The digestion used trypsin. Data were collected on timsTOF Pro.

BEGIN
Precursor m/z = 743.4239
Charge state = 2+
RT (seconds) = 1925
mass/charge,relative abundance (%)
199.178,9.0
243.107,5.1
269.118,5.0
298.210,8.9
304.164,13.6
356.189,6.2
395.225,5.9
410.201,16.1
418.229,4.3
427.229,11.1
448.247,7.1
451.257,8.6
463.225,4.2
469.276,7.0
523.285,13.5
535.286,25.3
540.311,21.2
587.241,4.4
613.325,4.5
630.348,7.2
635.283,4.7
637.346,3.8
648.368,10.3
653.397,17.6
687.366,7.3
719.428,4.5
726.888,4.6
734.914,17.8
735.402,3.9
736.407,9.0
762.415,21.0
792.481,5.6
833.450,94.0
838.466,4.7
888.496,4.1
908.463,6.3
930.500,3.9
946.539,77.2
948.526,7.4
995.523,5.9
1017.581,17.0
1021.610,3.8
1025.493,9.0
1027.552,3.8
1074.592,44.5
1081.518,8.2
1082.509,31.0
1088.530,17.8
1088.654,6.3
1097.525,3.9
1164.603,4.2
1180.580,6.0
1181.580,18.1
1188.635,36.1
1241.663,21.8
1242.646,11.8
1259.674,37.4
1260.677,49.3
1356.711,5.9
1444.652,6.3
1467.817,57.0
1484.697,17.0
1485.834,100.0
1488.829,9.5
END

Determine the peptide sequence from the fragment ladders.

From precursor m/z 743.4239 and charge 2+, the neutral mass comes to 1484.833 Da.

The y-ion series, read from the C-terminus, with a start of 19.018 (water plus a proton):
y? 535.286: +516.268 = residues not identified by this step
y? 648.368: +113.082 = L/I
y? 762.415: +114.047 = N
y? 833.450: +71.035 = A
y? 946.539: +113.089 = L/I
y? 1017.581: +71.042 = A
y? 1074.592: +57.011 = G
y? 1188.635: +114.043 = N
y? 1259.674: +71.039 = A
Step from the final y ion to the whole peptide (MH+): 226.17 = possibly L/I + L/I

b ions read from the N-terminal end; the starting point is a proton (1.007):
b? 298.210: +297.203 = residues not identified by this step
b? 469.276: +171.066 = tentatively G + N, order unknown
b? 540.311: +71.035 = A
b? 653.397: +113.086 = L/I
b? 838.466: +185.069 = tentatively A + N, or G + Q, order unknown

The steps fix <gap 226.17>ANGALANL<gap 516.268>, where a mass stands for residues that they leave open. Any L could be I.

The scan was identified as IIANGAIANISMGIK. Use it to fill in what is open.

- II: calculated 226.168, observed 226.17
- SMGIK: calculated 516.273, observed 516.268
The whole peptide comes to 1484.838 Da, against 1484.833 measured.

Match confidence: 99%
Peak annotations: 1485.834 [precursor]; 833.450 [y8]; 946.539 [y9]; 1260.677 [y13 M+1]; 1074.592 [y11]; 1259.674 [y13]; 1188.635 [y12]; 535.286 [y5]; 1241.663 [y13-18]; 540.311 [b6]; 762.415 [y7]; 734.914 [precursor-17(2+)]; 653.397 [b7]; 1017.581 [y10]; 523.285 [b6-17]; 1242.646 [y13-17]; 648.368 [y6]; 199.178 [a2]; 298.210 [b3]; 630.348 [y13(2+)]; 469.276 [b5]; 356.189 [internal IANG]; 395.225 [b4-17]; 243.107 [internal ANG]; 838.466 [b9]